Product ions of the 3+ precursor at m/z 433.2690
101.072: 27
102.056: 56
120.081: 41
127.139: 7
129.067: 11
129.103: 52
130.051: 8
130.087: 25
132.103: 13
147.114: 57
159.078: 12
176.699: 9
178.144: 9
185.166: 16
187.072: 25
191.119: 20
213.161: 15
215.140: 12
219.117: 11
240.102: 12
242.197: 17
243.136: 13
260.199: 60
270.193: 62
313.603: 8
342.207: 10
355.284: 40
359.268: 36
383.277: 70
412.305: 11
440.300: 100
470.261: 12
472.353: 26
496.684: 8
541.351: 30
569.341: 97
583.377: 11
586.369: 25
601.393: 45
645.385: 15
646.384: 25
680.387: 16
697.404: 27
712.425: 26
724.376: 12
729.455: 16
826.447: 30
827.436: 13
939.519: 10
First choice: RLIGEQEIVIK - 0.99
Modified residues: none; Formula: C58H104N16O17; Theoretical neutral mass: 1296.7765 Da; Error: +6.6 ppm; Share of listed intensity explained: 81%; Bonds covered: 9 of 10; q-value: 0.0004; Measured neutral mass: 1296.785 Da; Peptide ends: one end was not made by the enzyme; Order not shown by the fragments: R1-L2
Explained peaks: y1 (147.114), y2 (260.199), y3 (359.268), y4 (472.353), y5 (601.393), y6 (729.455), b2 (270.193), b3 (383.277), b4 (440.300), b5 (569.341), b6 (697.404), b7 (826.447), b8 (939.519), b8++ (470.261), y1-H2O (129.103), y1-NH3 (130.087), y5-H2O (583.377), y6-NH3 (712.425), b6-NH3 (680.387), a2 (242.197), a3 (355.284), a4 (412.305), a5 (541.351), internal-GE-CO (159.078), internal-IV-CO (185.166), internal-GE (187.072), internal-IV (213.161), internal-EI-CO (215.140), internal-EI (243.136), internal-EIV (342.207), immonium Q (101.072), immonium E (102.056)

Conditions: Taxon: Desulfofundulus sp. TPOSR. Conditions of this sample: strain: TPOSR (DSM 110707); genome: GCF_011393055.1; material: cells; time: mid-exponential phase. Digestion was done with trypsin. Mass spectrometer: Orbitrap Exploris 480. Fragmentation method: HCD.